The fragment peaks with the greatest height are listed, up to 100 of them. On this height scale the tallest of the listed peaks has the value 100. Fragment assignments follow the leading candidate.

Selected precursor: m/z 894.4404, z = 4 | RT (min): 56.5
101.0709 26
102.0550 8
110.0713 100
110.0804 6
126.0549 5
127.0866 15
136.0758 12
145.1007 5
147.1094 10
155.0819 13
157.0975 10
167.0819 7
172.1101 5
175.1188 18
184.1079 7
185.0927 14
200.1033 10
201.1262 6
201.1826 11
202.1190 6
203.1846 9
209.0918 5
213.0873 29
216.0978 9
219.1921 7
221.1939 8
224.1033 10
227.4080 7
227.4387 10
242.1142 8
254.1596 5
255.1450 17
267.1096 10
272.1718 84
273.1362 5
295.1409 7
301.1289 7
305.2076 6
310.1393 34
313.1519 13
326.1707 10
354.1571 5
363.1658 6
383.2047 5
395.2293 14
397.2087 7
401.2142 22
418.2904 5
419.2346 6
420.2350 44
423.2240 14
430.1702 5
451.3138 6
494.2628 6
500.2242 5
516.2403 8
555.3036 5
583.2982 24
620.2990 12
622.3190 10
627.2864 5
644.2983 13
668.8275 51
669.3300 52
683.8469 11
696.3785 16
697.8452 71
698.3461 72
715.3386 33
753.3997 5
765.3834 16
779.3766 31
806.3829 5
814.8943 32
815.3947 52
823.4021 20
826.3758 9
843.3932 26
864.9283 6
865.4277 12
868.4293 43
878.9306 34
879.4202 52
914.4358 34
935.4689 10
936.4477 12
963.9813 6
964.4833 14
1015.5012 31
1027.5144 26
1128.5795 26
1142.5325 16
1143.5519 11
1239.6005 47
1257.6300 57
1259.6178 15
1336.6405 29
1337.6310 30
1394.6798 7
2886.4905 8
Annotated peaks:
y1 +R 175.12
y2 +P 272.17
y3 +E 401.21
y4 +D 516.24
y5 +Q 644.30
y6 +A 715.34
y7 +Q 843.39
y8 +A 914.44
y9 +L 1027.51
y10 +D 1142.53
y11 +P 1239.60
y11^2+ 620.30
y12 +P 1336.64
y12^2+ 668.83
b1 +(+304.21)-D 420.24
b2 +Y 583.30
b3 +L 696.38
b4 +G 753.40
b5 +D 868.43
b6 +F 1015.50
b7 +I 1128.58
b8 +E 1257.63
b9 +H 1394.68
b9^2+ 697.85
b10^2+ +Y 779.38
b11^2+ +A 814.89
b12^2+ +Q 878.93
b13^2+ +L 935.47
b14^2+ +G 963.98
y2-H2O 254.16
y2-NH3 255.15
y3-H2O 383.20
y7-NH3 826.38
a2 555.30
GP-CO internal 127.09
GP internal 155.08
PS-CO internal 157.10
PS-H2O internal 167.08
PS internal 185.09
AQ internal 200.10
PD internal 213.09
SQ internal 216.10
GPS-H2O internal 224.10
GPS internal 242.11
EH internal 267.11
HY-CO internal 273.14
PSQ-H2O internal 295.14
HY internal 301.13
PPD internal 310.14
PSQ internal 313.15
PDL internal 326.17
YAQ internal 363.17
PDLA internal 397.21
PPDL internal 423.22
EHY internal 430.17
PPDLA internal 494.26
HYAQ internal 500.22
PPDLAQ internal 622.32
imm(Q) 101.07
imm(E) 102.06
imm(H) 110.07
imm(Y) 136.08
y12^2+ isotope 669.33
b9^2+ isotope 698.35
b11^2+ isotope 815.39
b14^2+ isotope 964.48
Shortlist:
1) (+304.21)-DYLGDFIEHYAQLGPSQPPDLAQAQDEPR (very high)
Elemental formula: C152[13C]7H236N41[15N]O52
Monoisotopic mass: 3573.7319 Da
Precursor error: +0.2 ppm
Explained intensity: 81%
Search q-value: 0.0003

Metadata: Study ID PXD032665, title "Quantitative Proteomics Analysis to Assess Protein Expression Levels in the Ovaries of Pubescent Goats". Sample species: Capra hircus. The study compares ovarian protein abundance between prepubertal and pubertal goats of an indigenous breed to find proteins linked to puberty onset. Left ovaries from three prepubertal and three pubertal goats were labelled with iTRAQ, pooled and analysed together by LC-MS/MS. Recorded for this sample: strain: Anhui white goat; material: ovary; itraq mix: prepubertal and pubertal ovaries. Proteolysis was carried out with trypsin. Mass spectrometer: Q Exactive HF.